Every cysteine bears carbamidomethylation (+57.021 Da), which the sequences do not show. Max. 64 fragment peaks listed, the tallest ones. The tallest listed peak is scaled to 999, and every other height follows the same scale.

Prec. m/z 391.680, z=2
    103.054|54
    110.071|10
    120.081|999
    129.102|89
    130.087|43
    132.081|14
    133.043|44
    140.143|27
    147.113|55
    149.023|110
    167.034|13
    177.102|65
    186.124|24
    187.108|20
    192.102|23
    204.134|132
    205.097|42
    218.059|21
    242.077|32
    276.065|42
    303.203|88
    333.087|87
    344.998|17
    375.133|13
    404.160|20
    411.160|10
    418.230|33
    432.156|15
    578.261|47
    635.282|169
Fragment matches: y1 = 147.113; y2 = 204.134; y3 = 303.203; y4 = 418.230; y5 = 578.261; y6 = 635.282; b2 = 205.097; y1-H2O = 129.102; y1-NH3 = 130.087; y2-H2O = 186.124; y2-NH3 = 187.108; a2 = 177.102; internal-GC = 218.059; internal-CD = 276.065; internal-GCD = 333.087; internal-CDV = 375.133; internal-GCDV = 432.156; immonium F = 120.081; immonium C(cam) = 133.043
Possible sequences:
1) FGCDVGK 0.99
Modified residues: only the fixed ones
Calculated monoisotopic mass: 781.3429 Da
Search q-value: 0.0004
Organism: Homo sapiens
Precursor neutral mass: 781.345 Da
Specificity: one end was not made by the enzyme
Order not shown by the fragments: none

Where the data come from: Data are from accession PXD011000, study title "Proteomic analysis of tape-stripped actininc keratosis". Species of origin: Homo sapiens. Conditions of this sample: material: skin stratum corneum (tape strip); clinical group: normal skin. Proteolysis was carried out with trypsin. Instrument: Q Exactive; fragmentation: HCD.